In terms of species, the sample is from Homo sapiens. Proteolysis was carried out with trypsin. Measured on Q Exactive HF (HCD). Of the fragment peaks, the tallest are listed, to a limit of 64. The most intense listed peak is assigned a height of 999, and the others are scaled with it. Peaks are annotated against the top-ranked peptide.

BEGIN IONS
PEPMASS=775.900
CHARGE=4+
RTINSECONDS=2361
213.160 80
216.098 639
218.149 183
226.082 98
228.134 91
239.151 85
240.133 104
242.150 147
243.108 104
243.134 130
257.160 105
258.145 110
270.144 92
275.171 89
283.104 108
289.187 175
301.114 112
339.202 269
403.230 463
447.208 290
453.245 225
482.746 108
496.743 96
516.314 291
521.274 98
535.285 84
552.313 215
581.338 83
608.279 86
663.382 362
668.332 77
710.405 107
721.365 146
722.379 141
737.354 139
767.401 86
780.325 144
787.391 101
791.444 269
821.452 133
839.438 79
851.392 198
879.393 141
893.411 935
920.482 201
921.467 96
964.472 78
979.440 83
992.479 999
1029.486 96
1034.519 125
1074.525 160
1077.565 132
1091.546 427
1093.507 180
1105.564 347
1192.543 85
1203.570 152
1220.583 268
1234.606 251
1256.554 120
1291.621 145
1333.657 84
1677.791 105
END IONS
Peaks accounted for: y(2) 275.17; y(4) 521.27; y(6) 737.35; y(7) 851.39; y(8) 979.44; y(10) 1256.55; y(14) 1677.79; b(2) 216.10; b(6) 668.33; b(7) 767.40; y(2)-H2O 257.16; y(2)-NH3 258.15; y(7)-CH4SO 787.39
Interpretation: SQPLQNVSTVLQKPNPLYNQNTDM[Oxidation]VQK 90%
Modified residues: oxidation on M24 | Monoisotopic mass: 3099.5659 Da | Bond coverage: 10 of 26 | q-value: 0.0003 | Source protein: Isoform 2 of Clathrin interactor 1 (CLINT1, Q14677-2) | Residues: 441-467 | Neutral mass: 3099.571 Da | Residues the ladder does not order: S1-Q2, P3-N6, S8-K13, P14-L17, Y18-N19, T22-D23, M24-V25, Q26-K27